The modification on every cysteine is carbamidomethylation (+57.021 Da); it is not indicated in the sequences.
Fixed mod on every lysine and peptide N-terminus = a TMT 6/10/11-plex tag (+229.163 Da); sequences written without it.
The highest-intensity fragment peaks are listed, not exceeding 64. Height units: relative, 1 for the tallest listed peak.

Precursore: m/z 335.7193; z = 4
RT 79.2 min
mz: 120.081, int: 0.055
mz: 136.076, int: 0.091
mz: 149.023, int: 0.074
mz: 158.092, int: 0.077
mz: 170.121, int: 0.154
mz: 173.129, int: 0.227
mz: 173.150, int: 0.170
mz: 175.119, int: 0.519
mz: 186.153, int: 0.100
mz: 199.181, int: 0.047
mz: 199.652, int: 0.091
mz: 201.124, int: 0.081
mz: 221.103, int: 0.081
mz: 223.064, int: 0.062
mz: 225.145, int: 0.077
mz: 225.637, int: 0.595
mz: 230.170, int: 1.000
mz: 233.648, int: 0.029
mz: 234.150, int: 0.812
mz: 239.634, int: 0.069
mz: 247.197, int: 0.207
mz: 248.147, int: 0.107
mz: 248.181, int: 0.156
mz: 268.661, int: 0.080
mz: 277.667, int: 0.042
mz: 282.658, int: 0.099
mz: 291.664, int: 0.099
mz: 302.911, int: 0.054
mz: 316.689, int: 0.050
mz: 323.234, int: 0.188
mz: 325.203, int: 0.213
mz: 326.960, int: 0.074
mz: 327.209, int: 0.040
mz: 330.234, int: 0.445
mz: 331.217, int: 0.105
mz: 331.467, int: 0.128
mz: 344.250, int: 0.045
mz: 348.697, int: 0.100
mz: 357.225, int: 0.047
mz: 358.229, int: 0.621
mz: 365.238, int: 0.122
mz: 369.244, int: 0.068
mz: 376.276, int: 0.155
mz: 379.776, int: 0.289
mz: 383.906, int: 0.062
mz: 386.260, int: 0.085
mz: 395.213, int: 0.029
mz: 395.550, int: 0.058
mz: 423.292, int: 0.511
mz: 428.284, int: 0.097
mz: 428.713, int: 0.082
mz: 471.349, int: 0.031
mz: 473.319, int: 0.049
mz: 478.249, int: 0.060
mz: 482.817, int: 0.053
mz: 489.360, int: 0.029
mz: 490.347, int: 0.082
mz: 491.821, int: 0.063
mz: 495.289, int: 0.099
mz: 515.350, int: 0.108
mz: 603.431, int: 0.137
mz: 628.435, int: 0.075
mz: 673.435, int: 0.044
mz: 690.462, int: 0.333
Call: QHSLLKR
Match confidence: 99%
Mods: only the fixed ones
Theoretical neutral mass: 1338.8501 Da
Error: -1.5 ppm
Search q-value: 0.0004
Source protein: Small ribosomal subunit protein uS19 (RPS15, P62841)
Protein positions: 53-59
Species: Homo sapiens
Order not fixed by the main ion series: L5-K6
Ions assigned:
mz: 120.081, int: 0.055 [n/a]
mz: 136.076, int: 0.091 [n/a]
mz: 149.023, int: 0.074 [n/a]
mz: 158.092, int: 0.077 [y(1)-NH3]
mz: 170.121, int: 0.154 [n/a]
mz: 173.129, int: 0.227 [n/a]
mz: 173.150, int: 0.170 [n/a]
mz: 175.119, int: 0.519 [y(1)]
mz: 186.153, int: 0.100 [n/a]
mz: 199.181, int: 0.047 [n/a]
mz: 199.652, int: 0.091 [n/a]
mz: 201.124, int: 0.081 [n/a]
mz: 221.103, int: 0.081 [n/a]
mz: 223.064, int: 0.062 [n/a]
mz: 225.145, int: 0.077 [n/a]
mz: 225.637, int: 0.595 [n/a]
mz: 230.170, int: 1.000 [cleaved tag]
mz: 233.648, int: 0.029 [n/a]
mz: 234.150, int: 0.812 [n/a]
mz: 239.634, int: 0.069 [b(2)-NH3++]
mz: 247.197, int: 0.207 [n/a]
mz: 248.147, int: 0.107 [b(2)++]
mz: 248.181, int: 0.156 [n/a]
mz: 268.661, int: 0.080 [n/a]
mz: 277.667, int: 0.042 [n/a]
mz: 282.658, int: 0.099 [b(3)-H2O++]
mz: 291.664, int: 0.099 [b(3)++]
mz: 302.911, int: 0.054 [n/a]
mz: 316.689, int: 0.050 [n/a]
mz: 323.234, int: 0.188 [y(3)++]
mz: 325.203, int: 0.213 [n/a]
mz: 326.960, int: 0.074 [n/a]
mz: 327.209, int: 0.040 [n/a]
mz: 330.234, int: 0.445 [a(1)]
mz: 331.217, int: 0.105 [prec-H2O++++]
mz: 331.467, int: 0.128 [prec-H2O++++ M+1]
mz: 344.250, int: 0.045 [n/a]
mz: 348.697, int: 0.100 [n/a]
mz: 357.225, int: 0.047 [n/a]
mz: 358.229, int: 0.621 [b(1)]
mz: 365.238, int: 0.122 [n/a]
mz: 369.244, int: 0.068 [n/a]
mz: 376.276, int: 0.155 [n/a]
mz: 379.776, int: 0.289 [y(4)++]
mz: 383.906, int: 0.062 [n/a]
mz: 386.260, int: 0.085 [n/a]
mz: 395.213, int: 0.029 [n/a]
mz: 395.550, int: 0.058 [n/a]
mz: 423.292, int: 0.511 [y(5)++]
mz: 428.284, int: 0.097 [n/a]
mz: 428.713, int: 0.082 [n/a]
mz: 471.349, int: 0.031 [n/a]
mz: 473.319, int: 0.049 [n/a]
mz: 478.249, int: 0.060 [n/a]
mz: 482.817, int: 0.053 [y(6)-H2O++]
mz: 489.360, int: 0.029 [n/a]
mz: 490.347, int: 0.082 [n/a]
mz: 491.821, int: 0.063 [y(6)++]
mz: 495.289, int: 0.099 [b(2)]
mz: 515.350, int: 0.108 [y(2)-NH3]
mz: 603.431, int: 0.137 [n/a]
mz: 628.435, int: 0.075 [y(3)-NH3]
mz: 673.435, int: 0.044 [n/a]
mz: 690.462, int: 0.333 [n/a]

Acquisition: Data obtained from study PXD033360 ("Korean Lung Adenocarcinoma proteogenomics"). Sample origin: Homo sapiens. Recorded for this sample: material: lung tissue; clinical group: never-smoker lung adenocarcinoma without EGFR or ALK alteration; extract: tryptic peptides, high-pH reversed-phase fraction, global proteome; fraction: 18. Proteolysis was carried out with trypsin. Spectra were acquired by HCD fragmentation; the instrument was Q Exactive.